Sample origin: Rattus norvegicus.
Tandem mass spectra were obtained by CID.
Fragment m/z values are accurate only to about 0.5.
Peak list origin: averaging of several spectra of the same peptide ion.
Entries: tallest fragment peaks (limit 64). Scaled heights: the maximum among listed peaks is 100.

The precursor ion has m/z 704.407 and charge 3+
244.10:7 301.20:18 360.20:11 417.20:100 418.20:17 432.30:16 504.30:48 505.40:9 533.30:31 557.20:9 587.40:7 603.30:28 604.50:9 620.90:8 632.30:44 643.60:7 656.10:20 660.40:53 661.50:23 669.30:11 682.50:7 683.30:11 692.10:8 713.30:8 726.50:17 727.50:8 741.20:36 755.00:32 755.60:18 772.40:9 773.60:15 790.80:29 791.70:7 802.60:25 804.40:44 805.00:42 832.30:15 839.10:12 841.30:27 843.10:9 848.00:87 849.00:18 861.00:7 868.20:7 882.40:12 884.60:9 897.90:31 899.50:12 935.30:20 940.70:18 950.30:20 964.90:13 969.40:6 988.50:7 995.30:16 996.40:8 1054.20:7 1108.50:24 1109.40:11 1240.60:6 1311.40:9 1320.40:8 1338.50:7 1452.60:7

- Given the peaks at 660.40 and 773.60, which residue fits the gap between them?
  Gap 113.20: leucine or isoleucine (L/I), residue mass 113.08.

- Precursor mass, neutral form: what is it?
  First m/z − 1.00728, then × 3: 2110.199 Da.

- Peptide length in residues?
  Peptide length = 20 residues.

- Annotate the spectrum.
    360.20 y3 +QGR
  417.20 y4 +G
  504.30 y5 +S
  603.30 y6 +V
  660.40 y7 +G
  773.60 y8 +I
  950.30 y18 2+
  882.40 b8
  1108.50 b10 +LL
  726.50 b13 2+ +TEI
  755.00 b14 2+ +G
  804.40 b15 2+ +V
  848.00 b16 2+ +S
  940.70 b18 2+ +GQ
  969.40 b19 2+ +G
  839.10 b16-H2O 2+
  884.60 y17-H2O 2+ or y9-H2O
  418.20 y4 13C
  505.40 y5 13C
  661.50 y7 13C
  1109.40 b10 13C

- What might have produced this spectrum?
  VLISNLLELLTEIGVSGQGR
Match confidence: 0.99
Alternatives: none found

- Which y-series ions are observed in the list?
  y3, y4, y5, y6, y7, y8 and y18.

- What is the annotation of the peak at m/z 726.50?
  The peak at m/z 726.50 comes from b13 2+, that is, the first 13 residues (VLISNLLELLTEI), charge 2+.

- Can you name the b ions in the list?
  b8, b10, b13, b14, b15, b16, b18 and b19.

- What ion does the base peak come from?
  Identity of m/z 417.20: y4 - the last 4 residues (GQGR), charge 1+.